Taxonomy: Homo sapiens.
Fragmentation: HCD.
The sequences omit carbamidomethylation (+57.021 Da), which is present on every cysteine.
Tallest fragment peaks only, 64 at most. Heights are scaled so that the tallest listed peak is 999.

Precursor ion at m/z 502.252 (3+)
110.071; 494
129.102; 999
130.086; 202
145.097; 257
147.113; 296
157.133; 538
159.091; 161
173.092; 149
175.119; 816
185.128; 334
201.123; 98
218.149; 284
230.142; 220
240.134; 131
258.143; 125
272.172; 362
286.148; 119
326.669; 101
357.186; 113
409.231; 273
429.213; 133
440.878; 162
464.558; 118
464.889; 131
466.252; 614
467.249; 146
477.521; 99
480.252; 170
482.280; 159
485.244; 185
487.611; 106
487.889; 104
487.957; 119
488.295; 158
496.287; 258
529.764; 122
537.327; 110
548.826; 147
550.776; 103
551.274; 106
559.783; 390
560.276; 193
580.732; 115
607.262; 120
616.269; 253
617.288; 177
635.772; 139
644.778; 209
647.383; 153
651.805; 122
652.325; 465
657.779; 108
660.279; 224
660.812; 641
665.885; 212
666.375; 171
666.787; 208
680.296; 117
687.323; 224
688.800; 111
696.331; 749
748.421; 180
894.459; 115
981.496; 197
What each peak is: y1 175.119 | y2 272.172 | y3 409.231 | y4 466.252 | y5 652.325 | y5(2+) 326.669 | y8 981.496 | y9(2+) 559.783 | y11(2+) 660.812 | y11(3+) 440.878 | y12(2+) 696.331 | y12(3+) 464.558 | b2 185.128 | b11(2+) 617.288 | y9-H2O(2+) 550.776 | y9-NH3(2+) 551.274 | y11-H2O(2+) 651.805 | y12-H2O(2+) 687.323 | a2 157.133 | imm(H) 110.071 | imm(W) 159.091 | y12(3+) isotope 464.889
Match: LASN[+0.9840]HSNKWGHPR
Conf.: 99%
Runners-up: none
Matched intensity: 49% | Bond coverage: 9 of 12 | Organism: Homo sapiens | Residues whose order the peaks leave open: S3-N4, S6-K8